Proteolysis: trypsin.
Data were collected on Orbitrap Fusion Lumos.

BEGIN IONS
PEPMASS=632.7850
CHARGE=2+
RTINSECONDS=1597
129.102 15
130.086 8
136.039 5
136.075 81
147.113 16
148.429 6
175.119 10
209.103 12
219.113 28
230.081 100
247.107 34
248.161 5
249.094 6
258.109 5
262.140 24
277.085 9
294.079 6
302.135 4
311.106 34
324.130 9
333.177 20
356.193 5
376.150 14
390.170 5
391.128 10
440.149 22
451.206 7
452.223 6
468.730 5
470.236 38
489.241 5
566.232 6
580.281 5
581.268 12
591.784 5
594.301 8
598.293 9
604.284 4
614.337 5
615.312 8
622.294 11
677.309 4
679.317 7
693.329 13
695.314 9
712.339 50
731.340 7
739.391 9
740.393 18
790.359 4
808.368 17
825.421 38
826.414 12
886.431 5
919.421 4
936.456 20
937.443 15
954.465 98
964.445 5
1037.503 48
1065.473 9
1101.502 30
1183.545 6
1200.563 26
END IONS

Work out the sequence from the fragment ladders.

A precursor at m/z 632.7850 with charge 2+ means a neutral mass of 1263.555 Da.

y series (read from the C-terminus; start 19.018, water plus a proton):
y1 147.113: +128.095 = K
y2 262.140: +115.027 = D
y3 333.177: +71.037 = A
y4 470.236: +137.059 = H
y5 598.293: +128.057 = Q
y6 712.339: +114.046 = N
y7 825.421: +113.082 = L/I
y8 954.465: +129.044 = E
y9 1101.502: +147.037 = M(+15.99)
Between the last y ion and the whole peptide (MH+): 163.06 = Y

From the N-terminus, the b series, with one proton (1.007) as its origin:
b2 311.106: +310.099 = possibly M(+15.99) + Y
b3 440.149: +129.043 = E

So the match is YM[+15.9949]ELNQHADK, and its mass works out to 1263.555 Da. Telling L from I takes more than these masses.

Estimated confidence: almost certain, 99%
Assignments: y(1)+ at 147.113, y(2)+ at 262.140, y(3)+ at 333.177, y(4)+ at 470.236, y(5)+ at 598.293, y(6)+ at 712.339, y(7)+ at 825.421, y(8)+ at 954.465, y(9)+ at 1101.502, b(2)+ at 311.106, b(3)+ at 440.149, y(1)-H2O+ at 129.102, y(1)-NH3+ at 130.086, y(4)-H2O+ at 452.223, y(5)-H2O+ at 580.281, y(5)-NH3+ at 581.268, y(6)-NH3+ at 695.314, y(8)-H2O+ at 936.456, y(8)-NH3+ at 937.443, y(8)-H2O++ at 468.730, y(9)-CH4SO+ at 1037.503, b(2)-CH4SO+ at 247.107, b(3)-CH4SO+ at 376.150, b(6)-CH4SO+ at 731.340, internal HA at 209.103, internal M[+15.9949]E at 277.085, internal HAD at 324.130, internal LNQ at 356.193, internal M[+15.9949]EL at 390.170, internal NQHA at 451.206, imm Y at 136.075